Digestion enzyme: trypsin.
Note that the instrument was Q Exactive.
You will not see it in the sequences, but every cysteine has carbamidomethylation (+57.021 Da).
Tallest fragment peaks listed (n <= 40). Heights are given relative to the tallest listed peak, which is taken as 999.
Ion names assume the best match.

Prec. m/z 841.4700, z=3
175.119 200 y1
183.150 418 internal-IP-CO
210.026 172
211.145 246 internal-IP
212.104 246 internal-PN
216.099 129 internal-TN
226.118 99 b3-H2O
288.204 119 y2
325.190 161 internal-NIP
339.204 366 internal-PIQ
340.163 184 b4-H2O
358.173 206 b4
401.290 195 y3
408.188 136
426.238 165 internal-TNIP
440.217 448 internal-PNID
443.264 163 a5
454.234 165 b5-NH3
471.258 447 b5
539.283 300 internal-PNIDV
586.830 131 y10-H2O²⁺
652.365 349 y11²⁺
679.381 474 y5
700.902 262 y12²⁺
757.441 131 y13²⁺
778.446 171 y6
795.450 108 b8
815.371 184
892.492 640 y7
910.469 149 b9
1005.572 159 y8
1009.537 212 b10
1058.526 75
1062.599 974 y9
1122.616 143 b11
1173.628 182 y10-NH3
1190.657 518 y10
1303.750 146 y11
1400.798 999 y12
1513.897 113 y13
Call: AATNIPNIDVLPIQGINVYDILR 99%
Elemental formula: C114H188N30O34
Error: -0.9 ppm
Matched intensity: 95%
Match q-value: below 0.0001
Precursor neutral mass: 2521.388 Da